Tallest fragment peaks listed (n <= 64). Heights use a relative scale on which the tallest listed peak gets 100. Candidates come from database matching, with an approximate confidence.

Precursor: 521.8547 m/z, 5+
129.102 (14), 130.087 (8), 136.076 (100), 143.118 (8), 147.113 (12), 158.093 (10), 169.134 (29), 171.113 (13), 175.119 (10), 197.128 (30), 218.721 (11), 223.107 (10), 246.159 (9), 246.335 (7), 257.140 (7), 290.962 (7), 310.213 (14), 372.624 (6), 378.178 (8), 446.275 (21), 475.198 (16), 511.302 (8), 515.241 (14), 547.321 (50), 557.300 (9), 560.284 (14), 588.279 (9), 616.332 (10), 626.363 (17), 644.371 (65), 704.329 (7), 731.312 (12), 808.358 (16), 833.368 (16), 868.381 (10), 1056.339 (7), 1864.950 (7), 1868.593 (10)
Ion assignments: 129.102 -> y1-H2O; 130.087 -> y1-NH3; 136.076 -> Imm-Y; 147.113 -> y1; 310.213 -> PVI internal; 378.178 -> y3; 515.241 -> y4; 704.329 -> b6; 731.312 -> y6; 833.368 -> b7; 868.381 -> y7
Possible identities:
1. HVHQMAEYYGVPVILHTDHC[Carbamidomethyl]AK [very likely, 90%]
Modified residues: carbamidomethylation on C20
Calculated monoisotopic mass: 2604.2366 Da
Mass error: +0.2 ppm
Intensity explained: 34%
Bonds covered: 7 of 21
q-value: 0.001
Protein: Fructose-bisphosphate aldolase (fbaA, B4EUH9)
Protein positions: 93-114
Specificity: one end was not made by the enzyme

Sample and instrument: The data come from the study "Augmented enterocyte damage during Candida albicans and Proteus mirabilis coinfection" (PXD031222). Species in the dataset: Candida albicans and Proteus mirabilis HI4320. Sample details: strain: HI4320; medium: KBM cell culture medium; treatment: none (unconditioned medium); time: 5 h. Enzyme used for proteolysis: trypsin. Measured on Q Exactive HF.